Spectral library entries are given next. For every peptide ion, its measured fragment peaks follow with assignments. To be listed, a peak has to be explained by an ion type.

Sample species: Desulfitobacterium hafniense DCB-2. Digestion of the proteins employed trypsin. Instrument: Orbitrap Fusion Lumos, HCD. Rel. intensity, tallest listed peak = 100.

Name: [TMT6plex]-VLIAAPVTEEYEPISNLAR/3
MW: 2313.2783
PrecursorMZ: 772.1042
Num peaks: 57
102.055 3 immonium E
136.076 13 immonium Y
169.134 11 int(PV-CO)
175.120 10 y1
183.150 9 int(PI-CO)
197.129 5 int(PV)
201.124 2 int(VT)
202.083 3 int(SN)
203.103 7 int(TE-CO)
211.145 3 int(PI)
213.088 3 int(TE-H2O)
229.130 2 y2-NH3
230.171 6 cleaved tag
231.098 11 int(TE)
241.083 2 int(EE-H2O)
246.157 3 y2
259.093 3 int(EE)
265.119 5 int(EY-CO)
280.167 22 int(PVT-H2O)
293.114 5 int(EY)
298.177 10 int(PVT)
301.245 5 a1
315.168 4 int(ISN)
329.240 15 b1
359.241 3 y3
360.142 6 int(TEE)
412.221 4 int(PISN)
427.220 2 int(PVTE)
442.325 24 b2
456.258 2 y4-NH3
473.285 3 y4
525.305 3 int(PISNL)
527.414 3 a3
555.409 29 b3
556.264 2 int(PVTEE)
560.317 14 y5
598.451 2 a4
626.446 60 b4
669.489 4 a5
673.401 5 y6
697.484 100 b5
752.443 3 y7-H2O
753.429 5 y7-NH3
770.454 67 y7
794.537 3 b6
865.610 2 a7
881.486 4 y8-H2O
893.605 13 b7
899.497 16 y8
976.643 3 b8-H2O
994.653 2 b8
1062.561 19 y9
1173.592 3 y10-H2O
1191.603 9 y10
1252.738 2 b10
1320.645 4 y11
1421.693 5 y12
Confidence: firm

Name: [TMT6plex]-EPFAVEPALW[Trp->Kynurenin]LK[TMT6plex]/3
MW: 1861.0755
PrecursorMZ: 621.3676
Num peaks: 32
102.055 11 immonium E
120.081 11 immonium F
141.103 26 int(PA-CO)
157.134 5 int(AL-CO)
169.098 44 int(PA)
185.129 3 int(AL)
229.119 5 int(VE)
230.171 32 cleaved tag
282.182 10 int(PAL)
304.166 6 int(LW[Trp->Kynurenin])
316.166 6 int(PFA)
331.219 6 a1
359.214 40 b1
376.277 73 y1
456.268 12 b2
489.362 69 y2
544.278 4 int(PFAVE)
575.342 8 a3
603.336 24 b3
646.378 17 a4
661.424 5 y3-H2O
662.410 14 y3-NH3
674.374 100 b4
679.437 40 y3
745.448 10 a5
773.442 54 b5
792.521 25 y4
863.558 9 y5
874.491 8 a6
902.486 67 b6
960.612 14 y6
1070.575 12 b8
Confidence: good

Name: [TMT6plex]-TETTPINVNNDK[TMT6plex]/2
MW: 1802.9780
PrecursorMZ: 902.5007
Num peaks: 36
230.171 100 cleaved tag
303.224 7 a1
325.188 21 int(PIN)
331.219 24 b1
376.278 73 y1
424.258 5 int(PINV)
432.267 21 a2
460.263 46 b2
491.305 16 y2
533.315 14 a3
543.303 7 b3-H2O
561.311 44 b3
605.348 20 y3
634.364 28 a4
644.347 17 b4-H2O
662.359 53 b4
702.368 5 y4-NH3
719.391 32 y4
818.462 12 y5
844.501 10 a6
872.497 18 b6
893.495 8 precursor-H2O++
893.988 13 precursor-NH3++
915.483 6 y6-NH3
932.504 31 y6
958.548 9 a7
986.539 30 b7
1045.589 5 y7
1085.609 10 b8
1125.615 11 y8-NH3
1142.641 48 y8
1199.657 8 b9
1243.686 6 y9
1344.734 6 y10
1428.721 8 b11
1473.773 5 y11
Confidence: firm

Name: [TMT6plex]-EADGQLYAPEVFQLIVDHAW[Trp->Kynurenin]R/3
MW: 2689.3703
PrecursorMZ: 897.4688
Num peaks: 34
120.081 10 immonium F
136.076 51 immonium Y
169.098 7 int(AP)
175.120 7 y1
199.108 14 int(PE-CO)
227.104 52 int(PE)
229.119 7 int(EV)
230.171 27 cleaved tag
242.150 8 int(QL)
276.135 7 int(FQ)
308.162 8 int(PEV-H2O)
326.173 21 int(PEV)
352.164 11 int(VDH)
359.214 10 b1
365.194 8 y2
430.250 7 b2
436.230 8 y3
445.246 9 int(LYAP)
545.279 25 b3
573.292 57 y4
602.301 11 b4
702.364 24 a5
730.360 100 b5
787.385 10 y6
815.447 11 a6
843.444 63 b6
900.471 10 y7
1006.505 33 b7
1013.553 18 y8
1077.548 32 b8
1141.611 9 y9
1288.686 11 y10
1613.851 12 y13
1614.849 20 y13 isotope
Confidence: good

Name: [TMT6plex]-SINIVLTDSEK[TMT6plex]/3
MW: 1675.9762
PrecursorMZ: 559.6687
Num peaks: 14
230.171 42 cleaved tag
376.278 40 y1
430.289 14 b2
505.321 16 y2
516.337 6 a3
544.332 100 b3
574.343 6 y3-H2O
592.354 38 y3
707.380 24 y4
756.484 35 b5
808.429 26 y5
869.570 5 b6
903.502 6 y6-H2O
921.513 16 y6
Confidence: firm

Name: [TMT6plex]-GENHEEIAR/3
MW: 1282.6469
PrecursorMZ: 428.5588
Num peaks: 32
102.055 8 immonium E
110.072 100 immonium H
112.087 4 immonium R-NH3
157.134 3 int(IA-CO)
158.093 16 y1-NH3
175.119 42 y1
185.129 4 int(IA)
215.140 11 int(EI-CO)
229.130 15 y2-NH3
230.171 10 cleaved tag
243.135 3 int(EI)
246.157 12 y2
259.093 13 int(EE)
287.192 11 b1
325.660 14 b4-NH3++
334.173 6 b4++
342.215 5 y3-NH3
359.241 16 y3
377.697 5 y6++
388.241 19 a2
398.694 6 b5++
416.236 36 b2
463.216 5 b6++
470.273 9 y4-H2O
488.284 36 y4
502.284 25 a3
530.279 71 b3
599.317 10 y5-H2O
617.327 38 y5
639.346 5 a4
650.312 7 b4-NH3
667.340 5 b4
Confidence: firm